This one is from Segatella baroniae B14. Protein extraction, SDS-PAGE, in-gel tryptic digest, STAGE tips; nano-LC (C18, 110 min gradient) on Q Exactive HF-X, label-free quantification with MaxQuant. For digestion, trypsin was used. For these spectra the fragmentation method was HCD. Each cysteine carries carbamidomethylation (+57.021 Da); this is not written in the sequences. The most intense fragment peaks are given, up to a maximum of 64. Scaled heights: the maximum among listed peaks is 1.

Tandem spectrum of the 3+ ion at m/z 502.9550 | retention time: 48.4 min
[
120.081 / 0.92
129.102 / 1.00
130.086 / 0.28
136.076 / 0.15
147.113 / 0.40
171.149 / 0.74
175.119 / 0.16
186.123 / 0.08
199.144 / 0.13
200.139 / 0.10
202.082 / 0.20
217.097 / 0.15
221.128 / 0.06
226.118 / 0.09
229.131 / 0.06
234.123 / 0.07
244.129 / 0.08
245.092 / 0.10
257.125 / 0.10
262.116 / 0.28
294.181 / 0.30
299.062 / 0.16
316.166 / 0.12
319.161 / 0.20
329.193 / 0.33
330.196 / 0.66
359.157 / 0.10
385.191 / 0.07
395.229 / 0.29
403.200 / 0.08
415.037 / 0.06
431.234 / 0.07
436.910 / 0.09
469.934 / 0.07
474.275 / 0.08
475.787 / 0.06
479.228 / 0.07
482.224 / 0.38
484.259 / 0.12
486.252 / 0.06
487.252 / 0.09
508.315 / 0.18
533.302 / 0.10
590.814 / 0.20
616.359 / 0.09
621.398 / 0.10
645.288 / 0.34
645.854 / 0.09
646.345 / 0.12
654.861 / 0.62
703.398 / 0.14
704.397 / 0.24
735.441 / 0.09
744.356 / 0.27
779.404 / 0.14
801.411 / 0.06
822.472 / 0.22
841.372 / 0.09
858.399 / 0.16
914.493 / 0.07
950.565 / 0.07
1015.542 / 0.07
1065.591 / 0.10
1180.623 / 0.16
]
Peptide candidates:
  VVKDDKSNLLTFK - firm
Modified residues: none
Formula: C68H115N17O21
Backbone bonds with an ion: 12 of 12
Observed mass: 1505.843 Da
Order taken from the database: none
Interpreted peaks:
[
120.081 / 0.92 imm F
129.102 / 1.00 y1-H2O
130.086 / 0.28 y1-NH3
136.076 / 0.15 unassigned
147.113 / 0.40 y1
171.149 / 0.74 a2
175.119 / 0.16 unassigned
186.123 / 0.08 unassigned
199.144 / 0.13 b2
200.139 / 0.10 unassigned
202.082 / 0.20 int(SN)
217.097 / 0.15 unassigned
221.128 / 0.06 unassigned
226.118 / 0.09 unassigned
229.131 / 0.06 unassigned
234.123 / 0.07 unassigned
244.129 / 0.08 int(KD)
245.092 / 0.10 unassigned
257.125 / 0.10 unassigned
262.116 / 0.28 unassigned
294.181 / 0.30 y2
299.062 / 0.16 unassigned
316.166 / 0.12 unassigned
319.161 / 0.20 unassigned
329.193 / 0.33 unassigned
330.196 / 0.66 unassigned
359.157 / 0.10 int(KDD)
385.191 / 0.07 unassigned
395.229 / 0.29 y3
403.200 / 0.08 unassigned
415.037 / 0.06 unassigned
431.234 / 0.07 unassigned
436.910 / 0.09 y11³⁺
469.934 / 0.07 y12³⁺
474.275 / 0.08 unassigned
475.787 / 0.06 y8²⁺
479.228 / 0.07 unassigned
482.224 / 0.38 unassigned
484.259 / 0.12 unassigned
486.252 / 0.06 unassigned
487.252 / 0.09 int(KDDK)
508.315 / 0.18 y4
533.302 / 0.10 y9²⁺
590.814 / 0.20 y10²⁺
616.359 / 0.09 unassigned
621.398 / 0.10 y5
645.288 / 0.34 unassigned
645.854 / 0.09 y11-H2O²⁺
646.345 / 0.12 y11-NH3²⁺
654.861 / 0.62 y11²⁺
703.398 / 0.14 unassigned
704.397 / 0.24 y12²⁺
735.441 / 0.09 y6
744.356 / 0.27 unassigned
779.404 / 0.14 unassigned
801.411 / 0.06 unassigned
822.472 / 0.22 y7
841.372 / 0.09 unassigned
858.399 / 0.16 unassigned
914.493 / 0.07 unassigned
950.565 / 0.07 y8
1015.542 / 0.07 unassigned
1065.591 / 0.10 y9
1180.623 / 0.16 y10
]
Likely interfering peptide: FNVYYGDK/2 at m/z 503.24, with b2 = 262.12, y3 = 319.16, y4 = 482.22, y5 = 645.29, y6 = 744.36, y7 = 858.40